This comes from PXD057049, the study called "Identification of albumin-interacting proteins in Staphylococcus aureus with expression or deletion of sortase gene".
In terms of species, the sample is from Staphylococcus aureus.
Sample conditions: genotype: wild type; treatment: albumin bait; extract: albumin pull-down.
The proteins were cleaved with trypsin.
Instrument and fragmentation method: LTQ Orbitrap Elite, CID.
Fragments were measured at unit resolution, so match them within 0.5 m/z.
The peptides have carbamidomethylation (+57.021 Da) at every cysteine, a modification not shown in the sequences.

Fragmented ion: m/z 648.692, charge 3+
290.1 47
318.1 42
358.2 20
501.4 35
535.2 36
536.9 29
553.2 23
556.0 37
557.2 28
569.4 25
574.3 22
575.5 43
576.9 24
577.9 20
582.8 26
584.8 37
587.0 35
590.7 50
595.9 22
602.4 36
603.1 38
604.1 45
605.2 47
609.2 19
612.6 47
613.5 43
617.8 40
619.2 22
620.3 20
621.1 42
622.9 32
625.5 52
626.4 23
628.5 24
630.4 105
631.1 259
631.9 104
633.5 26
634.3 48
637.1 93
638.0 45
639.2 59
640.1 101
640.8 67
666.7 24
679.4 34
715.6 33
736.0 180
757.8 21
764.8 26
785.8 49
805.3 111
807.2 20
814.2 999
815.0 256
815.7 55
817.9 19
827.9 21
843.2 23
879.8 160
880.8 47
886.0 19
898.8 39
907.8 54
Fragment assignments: y13++ 736.0; y15++ 814.2; y16++ 879.8; b2 318.1; a2 290.1; y15-H2O++ or y15-NH3++ 805.3
Interpretation: WMGVLNLEGKTPETLKK
Estimated confidence: very strong
PTMs: none
Molecular formula: C88H146N22O25S
Calculated mass: 1943.0550 Da
Intensity explained: 36%
Backbone bonds with an ion: 3 of 16
Order not fixed by the main ion series: G3-V4, L5-K17